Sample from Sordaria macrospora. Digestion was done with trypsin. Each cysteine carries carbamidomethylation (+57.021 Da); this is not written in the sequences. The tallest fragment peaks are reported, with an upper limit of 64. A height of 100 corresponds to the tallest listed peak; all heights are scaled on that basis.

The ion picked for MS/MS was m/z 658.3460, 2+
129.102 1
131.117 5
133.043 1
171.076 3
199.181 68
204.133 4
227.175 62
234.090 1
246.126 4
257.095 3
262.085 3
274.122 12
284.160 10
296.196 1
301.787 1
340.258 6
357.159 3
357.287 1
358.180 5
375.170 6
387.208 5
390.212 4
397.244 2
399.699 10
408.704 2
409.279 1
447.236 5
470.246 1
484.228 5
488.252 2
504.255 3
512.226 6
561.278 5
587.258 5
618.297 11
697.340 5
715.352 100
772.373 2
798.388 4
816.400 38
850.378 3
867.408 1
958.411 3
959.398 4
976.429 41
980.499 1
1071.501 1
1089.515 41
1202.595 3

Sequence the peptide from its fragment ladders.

The precursor appears at m/z 658.3460 with charge 2+; its neutral mass is 1314.677 Da.

With water plus a proton (19.018) as the starting point, the y ladder from the C-terminus reads:
y2 204.133: +185.115 = a gap that may be G + K (this step gives no order)
y3 390.212: +186.079 = W
y4 447.236: +57.024 = G
y5 504.255: +57.019 = G
y6 561.278: +57.023 = G
y7 618.297: +57.019 = G
y8 715.352: +97.055 = P
y9 816.400: +101.048 = T
y10 976.429: +160.029 = C(+57.02)
y11 1089.515: +113.086 = L/I
y12 1202.595: +113.080 = L/I
What remains between the final y ion and the whole peptide (MH+)? 113.09 = L/I

b fragments, read from the N-terminus, starting with one proton (1.007):
b2 227.175: +226.168 = possibly L/I + L/I
b3 340.258: +113.083 = L/I

That gives LLLCTPGGGGW{185.115}; these steps do not settle the rest. I and L are not distinguished.

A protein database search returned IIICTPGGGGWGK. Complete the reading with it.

The gap of 185.115 is GK, calculated 185.116.
The peptide's calculated mass is 1314.675 Da.

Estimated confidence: confident, 99%
Explained peaks: 204.133 [y2], 390.212 [y3], 447.236 [y4], 504.255 [y5], 561.278 [y6], 618.297 [y7], 715.352 [y8], 358.180 [y8²⁺], 816.400 [y9], 408.704 [y9²⁺], 976.429 [y10], 1089.515 [y11], 1202.595 [y12], 227.175 [b2], 340.258 [b3], 129.102 [y1-H2O], 798.388 [y9-H2O], 399.699 [y9-H2O²⁺], 958.411 [y10-H2O], 959.398 [y10-NH3], 1071.501 [y11-H2O], 199.181 [a2], 234.090 [CT-CO internal], 246.126 [IC-CO internal], 262.085 [CT internal], 274.122 [IC internal], 357.159 [ICT-H2O internal], 375.170 [ICT internal], 387.208 [IIC internal], 488.252 [IICT internal], 512.226 [PGGGGW internal], 133.043 [immonium C(cam)]